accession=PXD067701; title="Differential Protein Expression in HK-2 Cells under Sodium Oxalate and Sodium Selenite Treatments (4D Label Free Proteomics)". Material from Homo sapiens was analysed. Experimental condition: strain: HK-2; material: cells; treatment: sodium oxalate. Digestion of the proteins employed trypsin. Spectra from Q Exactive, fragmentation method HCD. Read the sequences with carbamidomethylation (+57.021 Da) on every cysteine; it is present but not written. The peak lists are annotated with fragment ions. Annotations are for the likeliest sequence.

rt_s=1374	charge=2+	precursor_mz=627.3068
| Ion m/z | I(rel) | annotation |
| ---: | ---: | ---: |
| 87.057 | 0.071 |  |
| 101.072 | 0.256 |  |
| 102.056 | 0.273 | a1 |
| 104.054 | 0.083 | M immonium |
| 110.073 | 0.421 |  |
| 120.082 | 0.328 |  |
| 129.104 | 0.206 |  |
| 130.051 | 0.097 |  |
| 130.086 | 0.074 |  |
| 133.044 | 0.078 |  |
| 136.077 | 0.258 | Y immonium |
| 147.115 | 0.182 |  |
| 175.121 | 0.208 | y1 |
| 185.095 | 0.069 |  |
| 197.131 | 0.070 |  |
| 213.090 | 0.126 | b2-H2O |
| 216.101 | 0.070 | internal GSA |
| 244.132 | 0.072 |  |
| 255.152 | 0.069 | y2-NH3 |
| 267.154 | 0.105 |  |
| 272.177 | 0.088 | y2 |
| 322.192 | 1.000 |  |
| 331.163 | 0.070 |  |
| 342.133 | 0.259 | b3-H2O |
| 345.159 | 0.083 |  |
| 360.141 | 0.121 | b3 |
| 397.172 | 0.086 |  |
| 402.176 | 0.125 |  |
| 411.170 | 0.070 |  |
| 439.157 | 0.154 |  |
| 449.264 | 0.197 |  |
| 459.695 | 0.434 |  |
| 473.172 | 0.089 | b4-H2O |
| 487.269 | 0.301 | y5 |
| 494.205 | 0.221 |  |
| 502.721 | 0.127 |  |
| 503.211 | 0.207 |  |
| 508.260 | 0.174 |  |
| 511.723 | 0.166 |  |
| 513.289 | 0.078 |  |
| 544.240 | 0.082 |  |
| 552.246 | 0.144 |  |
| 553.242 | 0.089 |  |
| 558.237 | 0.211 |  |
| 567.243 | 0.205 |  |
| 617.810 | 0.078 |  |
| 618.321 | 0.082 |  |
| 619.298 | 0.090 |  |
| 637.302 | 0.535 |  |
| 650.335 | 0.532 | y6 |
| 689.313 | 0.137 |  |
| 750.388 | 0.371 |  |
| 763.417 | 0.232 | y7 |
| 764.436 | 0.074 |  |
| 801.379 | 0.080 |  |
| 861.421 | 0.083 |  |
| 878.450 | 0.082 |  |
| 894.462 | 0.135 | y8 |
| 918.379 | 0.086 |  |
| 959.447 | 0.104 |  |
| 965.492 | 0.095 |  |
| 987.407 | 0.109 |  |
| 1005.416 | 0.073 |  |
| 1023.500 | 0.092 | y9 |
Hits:
1) ETEMLYGSAPR - near certain, 99%
PTMs: none
Molecular formula: C53H84N14O19S
Theoretical neutral mass: 1252.5758 Da
Matched intensity: 27%
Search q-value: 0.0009
Source protein: Protein regulator of cytokinesis 1 (PRC1, O43663)
Protein positions: 459-469
Species: Homo sapiens
Neutral mass: 1252.599 Da
Order not shown by the fragments: E1-T2, G7-A9